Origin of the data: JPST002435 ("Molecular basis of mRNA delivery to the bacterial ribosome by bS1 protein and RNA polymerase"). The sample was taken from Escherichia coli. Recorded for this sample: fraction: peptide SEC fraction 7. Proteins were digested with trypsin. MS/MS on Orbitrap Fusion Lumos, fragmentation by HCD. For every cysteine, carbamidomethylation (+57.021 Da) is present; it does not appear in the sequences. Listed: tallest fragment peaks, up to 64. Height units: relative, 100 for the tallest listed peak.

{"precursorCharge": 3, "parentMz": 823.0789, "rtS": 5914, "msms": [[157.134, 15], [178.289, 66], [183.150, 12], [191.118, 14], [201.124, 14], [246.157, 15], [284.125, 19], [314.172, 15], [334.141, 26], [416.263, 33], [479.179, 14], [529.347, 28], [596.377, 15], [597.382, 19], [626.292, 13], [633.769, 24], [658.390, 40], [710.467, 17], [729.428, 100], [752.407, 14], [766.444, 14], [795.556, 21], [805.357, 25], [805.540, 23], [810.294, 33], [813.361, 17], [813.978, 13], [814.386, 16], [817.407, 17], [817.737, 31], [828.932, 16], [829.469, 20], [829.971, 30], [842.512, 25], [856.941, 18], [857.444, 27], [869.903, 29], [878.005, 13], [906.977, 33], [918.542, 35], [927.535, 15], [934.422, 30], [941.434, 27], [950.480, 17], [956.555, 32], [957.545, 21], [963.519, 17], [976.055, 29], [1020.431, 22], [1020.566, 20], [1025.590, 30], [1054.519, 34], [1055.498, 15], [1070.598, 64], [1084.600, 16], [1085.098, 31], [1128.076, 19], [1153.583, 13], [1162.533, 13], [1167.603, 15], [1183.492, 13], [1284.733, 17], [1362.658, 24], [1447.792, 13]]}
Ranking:
- AFDMCANPLYTLNNLAELGIAR 99%
Molecular formula: C108H171N29O33S2 | Calculated mass: 2466.2036 Da | Error: +4.6 ppm | Matched intensity: 39% | Bond coverage: 12 of 21 | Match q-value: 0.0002 | Protein: PF03932 family protein CutC (cutC, P67826) | Position in protein: 123-144 | Species: Escherichia coli | Order not shown by the fragments: A1-D3, M4-N7, P8-L9, T11-L12, G19-I20, A21-R22
Matched peaks:
* 246.157 = y2
* 416.263 = y4
* 529.347 = y5
* 658.390 = y6
* 729.428 = y7
* 842.512 = y8
* 956.555 = y9
* 1070.598 = y10
* 1284.733 = y12
* 1447.792 = y13
* 829.469 = y15^2
* 334.141 = b3
* 810.294 = b7
* 1020.431 = b9
* 1183.492 = b10
* 191.118 = a2
* 817.407 = precursor-NH3^3
* 314.172 = LAE internal
* 817.737 = precursor-NH3^3 isotope
* 829.971 = y15^2 isotope